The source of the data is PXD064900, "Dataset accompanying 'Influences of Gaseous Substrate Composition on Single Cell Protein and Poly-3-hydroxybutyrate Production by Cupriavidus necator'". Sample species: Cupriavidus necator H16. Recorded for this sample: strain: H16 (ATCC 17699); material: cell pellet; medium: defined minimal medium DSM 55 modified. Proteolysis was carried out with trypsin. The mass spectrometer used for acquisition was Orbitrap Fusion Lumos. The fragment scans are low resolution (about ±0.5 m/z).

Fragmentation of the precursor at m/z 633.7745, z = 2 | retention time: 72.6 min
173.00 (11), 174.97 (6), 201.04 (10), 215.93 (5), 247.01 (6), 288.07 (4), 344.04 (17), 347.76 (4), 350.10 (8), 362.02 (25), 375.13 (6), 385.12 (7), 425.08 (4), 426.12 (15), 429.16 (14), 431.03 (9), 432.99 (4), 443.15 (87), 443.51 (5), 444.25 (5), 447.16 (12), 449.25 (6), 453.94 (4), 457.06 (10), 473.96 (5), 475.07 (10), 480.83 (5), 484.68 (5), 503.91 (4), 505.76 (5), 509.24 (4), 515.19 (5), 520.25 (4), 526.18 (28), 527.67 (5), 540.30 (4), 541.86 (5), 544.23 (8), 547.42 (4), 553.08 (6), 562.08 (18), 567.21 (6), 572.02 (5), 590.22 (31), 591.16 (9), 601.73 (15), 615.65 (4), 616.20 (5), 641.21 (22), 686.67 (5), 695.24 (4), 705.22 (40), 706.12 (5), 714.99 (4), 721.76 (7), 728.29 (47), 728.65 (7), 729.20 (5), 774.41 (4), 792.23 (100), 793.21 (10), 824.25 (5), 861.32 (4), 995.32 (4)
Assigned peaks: 174.97 y1 +R | 443.15 y4 +PNG | 590.22 y5 +M[Oxidation] | 705.22 y6 +D | 792.23 y7 +S | 362.02 b3 +[Gln->pyro-Glu]-QYS | 475.07 b4 +L | 562.08 b5 +S | 824.25 b7 +DM[Oxidation] | 425.08 y4-H2O | 426.12 y4-NH3 | 344.04 b3-H2O | 457.06 b4-H2O | 544.23 b5-H2O | 247.01 a2 | 447.16 a4 | 591.16 y5 M+1 | 706.12 y6 M+1 | 793.21 y7 M+1
Potential peptides:
* [Gln->pyro-Glu]-QYSLSDM[Oxidation]PNGR (high, 99%)
Chemical formula: C52H79N15O20S
Precursor error: -0.2 ppm
Backbone bonds with an ion: 6 of 10
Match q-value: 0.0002
Observed mass: 1265.534 Da
Order not fixed by the main ion series: Q1-S3, P8-G10